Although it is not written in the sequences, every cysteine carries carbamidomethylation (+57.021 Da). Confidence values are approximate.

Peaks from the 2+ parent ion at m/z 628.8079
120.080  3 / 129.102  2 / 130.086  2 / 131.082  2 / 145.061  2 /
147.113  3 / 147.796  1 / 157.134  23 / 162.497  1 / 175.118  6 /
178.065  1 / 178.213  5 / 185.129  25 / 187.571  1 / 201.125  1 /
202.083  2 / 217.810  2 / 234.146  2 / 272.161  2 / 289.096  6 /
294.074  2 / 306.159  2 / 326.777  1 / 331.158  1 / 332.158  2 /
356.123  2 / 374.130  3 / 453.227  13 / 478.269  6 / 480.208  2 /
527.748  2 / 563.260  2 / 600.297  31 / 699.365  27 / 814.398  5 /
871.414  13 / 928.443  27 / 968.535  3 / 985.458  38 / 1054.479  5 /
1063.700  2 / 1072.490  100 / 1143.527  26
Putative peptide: LASGGGDVFFMR - 0.99
Molecular formula: C56H85N15O16S
Monoisotopic mass: 1255.6019 Da
Error: -0.6 ppm
Matched intensity: 87%
Bonds covered: 11 of 11
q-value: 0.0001
Precursor neutral mass: 1255.601 Da
Residues whose order the peaks leave open: none
Peaks accounted for:
y1	175.118
y2	306.159
y3	453.227
y4	600.297
y5	699.365
y6	814.398
y7	871.414
y8	928.443
y9	985.458
y10	1072.490
y11	1143.527
b2	185.129
b3	272.161
y10-H2O	1054.479
y10-H2O 2+	527.748
y11-H2O 2+	563.260
a2	157.134
SG internal	145.061
SGG internal	202.083
imm. F	120.080

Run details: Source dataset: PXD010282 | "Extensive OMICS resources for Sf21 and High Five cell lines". The study covers Spodoptera frugiperda and Trichoplusia ni. Recorded for this sample: strain: High Five; material: cells; extract: tryptic peptides, high pH reversed-phase prefractionated; method: MaxQuant Andromeda peak list, HCD FTMS. The enzyme used for digestion was trypsin. Multiply charged fragments may be listed at their singly charged m/z, since the data were charge-deconvoluted.